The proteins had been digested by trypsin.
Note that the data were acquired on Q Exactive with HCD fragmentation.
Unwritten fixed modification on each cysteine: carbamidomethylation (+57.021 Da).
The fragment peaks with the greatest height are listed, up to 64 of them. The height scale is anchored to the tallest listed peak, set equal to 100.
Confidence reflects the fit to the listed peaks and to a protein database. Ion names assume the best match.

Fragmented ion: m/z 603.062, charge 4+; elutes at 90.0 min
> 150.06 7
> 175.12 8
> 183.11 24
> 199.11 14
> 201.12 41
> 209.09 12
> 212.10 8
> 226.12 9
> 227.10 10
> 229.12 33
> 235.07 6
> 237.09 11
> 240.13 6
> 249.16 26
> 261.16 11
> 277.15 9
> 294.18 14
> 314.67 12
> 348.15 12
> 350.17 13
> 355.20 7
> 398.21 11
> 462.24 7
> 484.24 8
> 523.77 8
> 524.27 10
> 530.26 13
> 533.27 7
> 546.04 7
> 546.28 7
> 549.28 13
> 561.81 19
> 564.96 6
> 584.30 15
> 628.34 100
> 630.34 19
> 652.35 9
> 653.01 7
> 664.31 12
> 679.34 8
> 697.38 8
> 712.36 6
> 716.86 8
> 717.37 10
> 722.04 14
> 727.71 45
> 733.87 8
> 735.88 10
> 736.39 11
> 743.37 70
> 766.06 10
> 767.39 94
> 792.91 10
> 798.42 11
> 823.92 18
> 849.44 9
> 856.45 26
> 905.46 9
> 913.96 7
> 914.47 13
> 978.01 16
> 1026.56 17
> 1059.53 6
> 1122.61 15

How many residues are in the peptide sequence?
Number of residues: 20.

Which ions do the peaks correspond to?
- y2, 261.16
- y3, 398.21
- y4, 584.30
- y5, 697.38
- y6, 798.42
- y9, 1122.61
- y9++, 561.81
- y10++, 630.34
- y12++, 735.88
- y13++, 792.91
- y14++, 849.44
- y15++, 913.96
- y16++, 978.01
- y16+++, 652.35
- y18+++, 727.71
- y18++++, 546.04
- y19+++, 766.06
- b2, 229.12
- b6, 712.36
- b12+++, 462.24
- y15-NH3++, 905.46
- a2, 201.12
- int(PEK), 355.20
- int(PEKE), 484.24
- y18++++ iso1, 546.28
- y12++ iso1, 736.39
- y15++ iso1, 914.47

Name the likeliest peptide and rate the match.
IDPEKEINPNHPNLTIWHNK
How sure: 99%
Competing matches: n/a